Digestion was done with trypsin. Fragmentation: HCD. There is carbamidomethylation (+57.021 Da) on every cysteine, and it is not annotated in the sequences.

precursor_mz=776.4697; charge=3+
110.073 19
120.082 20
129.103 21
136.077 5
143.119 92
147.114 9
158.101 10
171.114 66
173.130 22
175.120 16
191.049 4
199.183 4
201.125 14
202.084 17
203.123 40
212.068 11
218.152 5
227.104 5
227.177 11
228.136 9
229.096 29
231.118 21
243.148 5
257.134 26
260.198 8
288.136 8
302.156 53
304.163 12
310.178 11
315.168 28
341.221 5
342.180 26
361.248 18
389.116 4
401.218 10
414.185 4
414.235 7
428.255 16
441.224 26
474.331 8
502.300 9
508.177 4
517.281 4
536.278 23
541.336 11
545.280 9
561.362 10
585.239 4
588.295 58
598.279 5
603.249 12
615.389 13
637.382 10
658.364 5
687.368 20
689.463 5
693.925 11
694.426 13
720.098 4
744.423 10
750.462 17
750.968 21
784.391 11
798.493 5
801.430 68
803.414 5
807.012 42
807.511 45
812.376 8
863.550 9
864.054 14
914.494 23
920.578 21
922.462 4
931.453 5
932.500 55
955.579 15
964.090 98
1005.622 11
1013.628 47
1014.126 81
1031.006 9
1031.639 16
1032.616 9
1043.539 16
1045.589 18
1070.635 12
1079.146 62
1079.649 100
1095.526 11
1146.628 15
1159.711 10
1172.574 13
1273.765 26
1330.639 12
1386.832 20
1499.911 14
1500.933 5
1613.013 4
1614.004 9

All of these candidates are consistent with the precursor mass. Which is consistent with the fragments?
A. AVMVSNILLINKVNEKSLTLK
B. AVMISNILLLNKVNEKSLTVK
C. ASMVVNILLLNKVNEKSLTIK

(A)

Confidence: 0.99
Labelled peaks: y1-H2O (129.103) | a2 (143.119) | y1 (147.114) | b2 (171.114) | y2 (260.198) | b3 (302.156) | int SNI (315.168) | int NIL (341.221) | y3 (361.248) | b4 (401.218) | int VSNI (414.235) | int SNIL (428.255) | y4 (474.331) | y5 (561.362) | y11 2+ (637.382) | y6 (689.463) | y12 2+ (693.925) | y12 2+ M+1 (694.426) | y13 2+ (750.462) | y13 2+ M+1 (750.968) | y14-NH3 2+ (798.493) | y14 2+ (807.012) | y14 2+ M+1 (807.511) | y15 2+ (863.550) | y15 2+ M+1 (864.054) | y16 2+ (920.578) | y17-NH3 2+ (955.579) | y17 2+ (964.090) | y18 2+ (1013.628) | y18 2+ M+1 (1014.126) | y19-NH3 2+ (1070.635) | y19 2+ (1079.146) | y19 2+ M+1 (1079.649) | y10 (1159.711) | y11 (1273.765) | y12 (1386.832) | y13 (1499.911) | y14 (1613.013)